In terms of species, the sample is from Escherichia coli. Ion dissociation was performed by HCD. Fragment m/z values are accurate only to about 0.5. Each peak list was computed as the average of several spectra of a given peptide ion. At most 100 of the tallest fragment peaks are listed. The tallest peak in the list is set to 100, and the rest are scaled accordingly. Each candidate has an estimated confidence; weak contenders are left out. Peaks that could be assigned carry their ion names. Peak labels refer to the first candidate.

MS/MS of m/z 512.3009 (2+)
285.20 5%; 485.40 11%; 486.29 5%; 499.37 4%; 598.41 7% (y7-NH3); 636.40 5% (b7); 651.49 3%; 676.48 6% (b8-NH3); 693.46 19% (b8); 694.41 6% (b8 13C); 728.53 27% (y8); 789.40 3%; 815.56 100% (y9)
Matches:
1) AHSLGVAGIAK | 90%
Explained intensity: 85%; Backbone bonds with an ion: 4 of 10; Protein match: Lipopolysaccharide glucosyltransferase WaaO (waaO, P27128); Protein's organism: Escherichia coli; Residues the ladder does not order: A1-H2, L4-A7, I9-K11